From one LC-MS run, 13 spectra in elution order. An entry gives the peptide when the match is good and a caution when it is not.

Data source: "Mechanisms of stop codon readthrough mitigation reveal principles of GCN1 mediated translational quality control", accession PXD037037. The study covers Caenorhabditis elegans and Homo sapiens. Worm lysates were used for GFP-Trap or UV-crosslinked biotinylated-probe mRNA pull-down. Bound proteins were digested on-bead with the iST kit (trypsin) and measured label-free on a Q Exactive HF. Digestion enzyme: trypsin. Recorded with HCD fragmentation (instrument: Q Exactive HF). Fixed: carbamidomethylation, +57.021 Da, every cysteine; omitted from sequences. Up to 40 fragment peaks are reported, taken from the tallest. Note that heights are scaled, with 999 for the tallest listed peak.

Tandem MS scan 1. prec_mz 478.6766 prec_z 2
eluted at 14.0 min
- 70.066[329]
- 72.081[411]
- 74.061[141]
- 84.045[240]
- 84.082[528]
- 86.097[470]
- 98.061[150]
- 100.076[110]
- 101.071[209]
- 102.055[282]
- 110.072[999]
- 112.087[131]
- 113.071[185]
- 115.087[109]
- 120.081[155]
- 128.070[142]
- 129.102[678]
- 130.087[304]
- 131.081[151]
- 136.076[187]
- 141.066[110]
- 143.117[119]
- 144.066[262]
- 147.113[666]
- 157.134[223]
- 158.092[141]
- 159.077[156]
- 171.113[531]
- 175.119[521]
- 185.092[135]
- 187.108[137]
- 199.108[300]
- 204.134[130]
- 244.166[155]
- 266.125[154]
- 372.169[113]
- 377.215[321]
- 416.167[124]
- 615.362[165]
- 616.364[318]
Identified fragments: nothing assigned
Candidates: unassigned

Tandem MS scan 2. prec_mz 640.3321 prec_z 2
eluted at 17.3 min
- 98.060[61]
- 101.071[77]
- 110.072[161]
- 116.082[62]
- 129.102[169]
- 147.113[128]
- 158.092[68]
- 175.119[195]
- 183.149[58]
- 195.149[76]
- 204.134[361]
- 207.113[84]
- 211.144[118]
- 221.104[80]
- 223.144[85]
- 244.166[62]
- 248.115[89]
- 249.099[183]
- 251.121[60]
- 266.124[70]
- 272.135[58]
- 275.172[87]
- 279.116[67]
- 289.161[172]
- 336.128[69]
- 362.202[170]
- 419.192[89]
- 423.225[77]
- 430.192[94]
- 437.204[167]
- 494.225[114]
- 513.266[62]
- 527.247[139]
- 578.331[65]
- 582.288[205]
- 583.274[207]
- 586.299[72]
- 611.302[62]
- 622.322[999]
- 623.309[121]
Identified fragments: nothing assigned
Candidates: unknown

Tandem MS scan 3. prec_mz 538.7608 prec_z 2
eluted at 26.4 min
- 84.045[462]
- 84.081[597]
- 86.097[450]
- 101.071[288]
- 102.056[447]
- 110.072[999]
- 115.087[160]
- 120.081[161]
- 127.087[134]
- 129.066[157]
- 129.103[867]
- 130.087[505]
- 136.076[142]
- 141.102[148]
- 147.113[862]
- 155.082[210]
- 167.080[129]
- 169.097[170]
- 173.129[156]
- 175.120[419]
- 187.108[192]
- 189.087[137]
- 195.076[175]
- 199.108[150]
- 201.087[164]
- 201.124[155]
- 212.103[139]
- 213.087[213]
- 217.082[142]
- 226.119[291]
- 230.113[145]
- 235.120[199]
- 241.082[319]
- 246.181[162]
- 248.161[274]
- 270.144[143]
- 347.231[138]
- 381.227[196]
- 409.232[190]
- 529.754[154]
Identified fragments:
84.045,immonium E-H2O
84.081,immonium K-NH3
101.071,a1
102.056,immonium E
129.103,y1-H2O
130.087,y1-NH3
147.113,y1
230.113,a2
241.082,b2-NH3
246.181,y2
347.231,y3
529.754,precursor-H2O^2
Candidates:
  QEEEDVTVK - 0.65

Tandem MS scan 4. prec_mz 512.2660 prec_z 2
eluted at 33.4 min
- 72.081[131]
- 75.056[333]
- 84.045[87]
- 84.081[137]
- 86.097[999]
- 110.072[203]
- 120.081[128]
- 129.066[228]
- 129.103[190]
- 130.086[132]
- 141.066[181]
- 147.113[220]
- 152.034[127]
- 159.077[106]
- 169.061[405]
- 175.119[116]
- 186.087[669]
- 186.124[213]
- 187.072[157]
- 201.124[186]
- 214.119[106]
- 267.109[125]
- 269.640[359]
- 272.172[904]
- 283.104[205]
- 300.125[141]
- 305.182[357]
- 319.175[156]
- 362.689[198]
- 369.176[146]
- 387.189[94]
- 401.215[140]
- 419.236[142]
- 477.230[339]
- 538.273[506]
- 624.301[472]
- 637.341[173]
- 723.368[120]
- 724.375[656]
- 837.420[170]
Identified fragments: nothing assigned
Candidates: unassigned

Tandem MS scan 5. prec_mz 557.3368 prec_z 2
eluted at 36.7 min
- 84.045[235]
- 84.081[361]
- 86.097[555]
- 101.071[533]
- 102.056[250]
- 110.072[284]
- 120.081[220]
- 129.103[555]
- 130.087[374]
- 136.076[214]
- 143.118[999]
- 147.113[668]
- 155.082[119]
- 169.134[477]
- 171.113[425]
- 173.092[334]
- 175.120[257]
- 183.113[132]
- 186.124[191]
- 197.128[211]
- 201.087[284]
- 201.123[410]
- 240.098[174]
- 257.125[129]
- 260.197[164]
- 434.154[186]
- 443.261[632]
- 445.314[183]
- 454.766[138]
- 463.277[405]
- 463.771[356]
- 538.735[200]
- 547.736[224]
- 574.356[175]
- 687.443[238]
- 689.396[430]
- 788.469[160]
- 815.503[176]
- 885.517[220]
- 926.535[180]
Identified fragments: nothing assigned
Candidates: unassigned

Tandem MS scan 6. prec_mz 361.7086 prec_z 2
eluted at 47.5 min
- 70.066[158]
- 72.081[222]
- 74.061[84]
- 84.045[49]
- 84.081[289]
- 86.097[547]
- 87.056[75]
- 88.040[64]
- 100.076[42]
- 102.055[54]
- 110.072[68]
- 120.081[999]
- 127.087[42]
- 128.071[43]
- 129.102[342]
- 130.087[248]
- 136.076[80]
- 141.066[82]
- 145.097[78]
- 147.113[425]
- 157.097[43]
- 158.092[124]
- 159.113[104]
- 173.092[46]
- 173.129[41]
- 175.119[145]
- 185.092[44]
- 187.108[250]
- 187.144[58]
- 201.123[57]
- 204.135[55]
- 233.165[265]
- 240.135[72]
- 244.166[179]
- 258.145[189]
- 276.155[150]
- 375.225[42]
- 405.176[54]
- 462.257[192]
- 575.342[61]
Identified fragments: nothing assigned
Candidates: not identified

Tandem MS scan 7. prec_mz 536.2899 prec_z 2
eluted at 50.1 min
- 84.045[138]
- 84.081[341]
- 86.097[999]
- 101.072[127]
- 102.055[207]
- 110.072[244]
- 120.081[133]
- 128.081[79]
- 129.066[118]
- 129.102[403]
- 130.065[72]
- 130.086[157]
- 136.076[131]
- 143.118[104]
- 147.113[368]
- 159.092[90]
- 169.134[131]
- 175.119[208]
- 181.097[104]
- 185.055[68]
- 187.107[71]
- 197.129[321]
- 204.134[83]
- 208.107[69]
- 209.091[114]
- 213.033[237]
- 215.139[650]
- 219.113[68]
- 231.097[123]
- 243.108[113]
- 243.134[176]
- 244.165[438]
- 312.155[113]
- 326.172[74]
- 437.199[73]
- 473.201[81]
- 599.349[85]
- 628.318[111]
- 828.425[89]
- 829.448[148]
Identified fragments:
84.045,immonium E-H2O
84.081,immonium K-NH3
86.097,immonium L/I
101.072,immonium Q
102.055,a1
129.102,y1-H2O
130.086,y1-NH3
147.113,y1
215.139,a2
231.097,int. TE
243.108,int. NQ
243.134,b2
244.165,y2
326.172,b3-H2O
473.201,int. TENQ
599.349,y5
829.448,y7
Candidates:
  EITENQLPK - 0.75

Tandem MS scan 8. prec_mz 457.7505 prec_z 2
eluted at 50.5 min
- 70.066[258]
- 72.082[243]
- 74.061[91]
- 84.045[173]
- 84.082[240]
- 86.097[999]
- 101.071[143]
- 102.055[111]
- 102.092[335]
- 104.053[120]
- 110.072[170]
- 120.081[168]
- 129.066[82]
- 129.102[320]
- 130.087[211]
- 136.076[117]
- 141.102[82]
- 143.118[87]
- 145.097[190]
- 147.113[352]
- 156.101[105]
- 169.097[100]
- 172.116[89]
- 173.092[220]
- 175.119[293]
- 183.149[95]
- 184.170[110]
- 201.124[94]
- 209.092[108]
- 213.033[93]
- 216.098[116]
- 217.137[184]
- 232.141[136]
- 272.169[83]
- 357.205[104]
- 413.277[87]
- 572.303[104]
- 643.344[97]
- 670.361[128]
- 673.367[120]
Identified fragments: nothing assigned
Candidates: no reliable match

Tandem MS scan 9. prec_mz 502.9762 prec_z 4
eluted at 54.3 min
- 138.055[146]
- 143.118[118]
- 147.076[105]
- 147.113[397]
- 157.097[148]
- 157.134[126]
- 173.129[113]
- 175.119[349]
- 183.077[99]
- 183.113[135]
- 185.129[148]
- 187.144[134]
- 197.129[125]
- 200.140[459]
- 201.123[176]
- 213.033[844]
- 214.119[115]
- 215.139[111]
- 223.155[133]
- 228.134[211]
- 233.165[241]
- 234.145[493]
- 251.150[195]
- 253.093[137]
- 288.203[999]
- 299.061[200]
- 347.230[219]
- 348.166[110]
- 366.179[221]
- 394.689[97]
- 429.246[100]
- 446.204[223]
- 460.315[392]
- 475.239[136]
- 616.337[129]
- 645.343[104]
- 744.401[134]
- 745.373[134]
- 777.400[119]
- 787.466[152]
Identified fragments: nothing assigned
Candidates: unidentified

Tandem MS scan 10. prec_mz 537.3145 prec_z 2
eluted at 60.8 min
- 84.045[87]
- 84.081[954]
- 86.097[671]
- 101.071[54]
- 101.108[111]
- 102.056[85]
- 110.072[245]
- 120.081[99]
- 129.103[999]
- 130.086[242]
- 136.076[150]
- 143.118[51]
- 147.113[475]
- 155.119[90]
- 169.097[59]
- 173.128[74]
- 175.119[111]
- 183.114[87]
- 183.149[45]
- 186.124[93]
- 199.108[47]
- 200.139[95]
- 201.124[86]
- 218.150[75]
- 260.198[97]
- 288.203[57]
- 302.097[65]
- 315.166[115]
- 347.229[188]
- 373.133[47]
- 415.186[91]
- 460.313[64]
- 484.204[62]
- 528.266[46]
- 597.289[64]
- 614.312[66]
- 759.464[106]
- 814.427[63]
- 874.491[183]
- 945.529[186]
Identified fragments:
84.045,immonium Q-NH3
84.081,immonium K-NH3
86.097,immonium L/I
101.071,immonium Q
101.108,immonium K
129.103,y1-H2O
130.086,y1-NH3
143.118,a2
147.113,y1
260.198,y2
347.229,y3
460.313,y4
484.204,b5-NH3
597.289,b6-NH3
614.312,b6
814.427,b8
Candidates:
  GLDSQLISLK - 0.80

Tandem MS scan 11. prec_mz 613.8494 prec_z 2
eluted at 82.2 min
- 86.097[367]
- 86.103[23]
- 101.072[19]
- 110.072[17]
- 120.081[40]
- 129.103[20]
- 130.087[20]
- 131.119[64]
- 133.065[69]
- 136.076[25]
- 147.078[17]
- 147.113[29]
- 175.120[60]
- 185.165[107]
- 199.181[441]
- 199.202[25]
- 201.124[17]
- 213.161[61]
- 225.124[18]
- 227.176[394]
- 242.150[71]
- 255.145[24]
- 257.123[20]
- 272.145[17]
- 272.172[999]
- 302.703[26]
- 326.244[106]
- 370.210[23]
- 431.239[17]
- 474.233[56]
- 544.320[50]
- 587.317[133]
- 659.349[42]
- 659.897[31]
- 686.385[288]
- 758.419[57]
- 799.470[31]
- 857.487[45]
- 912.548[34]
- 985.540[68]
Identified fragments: nothing assigned
Candidates: not identified

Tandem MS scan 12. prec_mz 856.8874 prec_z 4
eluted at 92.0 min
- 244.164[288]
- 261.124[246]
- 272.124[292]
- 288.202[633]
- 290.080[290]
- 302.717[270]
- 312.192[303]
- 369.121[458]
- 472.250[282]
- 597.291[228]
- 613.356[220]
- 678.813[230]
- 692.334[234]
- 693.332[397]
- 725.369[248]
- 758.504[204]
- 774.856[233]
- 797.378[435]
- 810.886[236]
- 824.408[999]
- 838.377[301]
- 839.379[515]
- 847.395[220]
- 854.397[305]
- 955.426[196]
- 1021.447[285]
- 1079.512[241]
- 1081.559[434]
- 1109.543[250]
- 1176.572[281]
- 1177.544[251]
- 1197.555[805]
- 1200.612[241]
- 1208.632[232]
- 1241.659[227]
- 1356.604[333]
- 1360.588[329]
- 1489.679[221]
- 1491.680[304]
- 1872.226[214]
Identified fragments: nothing assigned
Candidates: no peptide assigned

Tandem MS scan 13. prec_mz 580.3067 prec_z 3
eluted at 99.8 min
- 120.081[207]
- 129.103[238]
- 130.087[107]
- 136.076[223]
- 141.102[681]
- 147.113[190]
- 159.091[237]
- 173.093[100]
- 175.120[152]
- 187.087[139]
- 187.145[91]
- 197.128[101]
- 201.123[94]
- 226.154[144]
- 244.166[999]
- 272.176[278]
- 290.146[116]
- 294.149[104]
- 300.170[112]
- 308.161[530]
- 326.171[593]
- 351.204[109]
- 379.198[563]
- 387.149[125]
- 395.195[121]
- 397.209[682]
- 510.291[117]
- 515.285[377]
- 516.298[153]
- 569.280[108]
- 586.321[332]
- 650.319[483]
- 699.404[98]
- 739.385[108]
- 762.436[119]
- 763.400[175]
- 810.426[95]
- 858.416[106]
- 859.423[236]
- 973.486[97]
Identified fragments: nothing assigned
Candidates: unassigned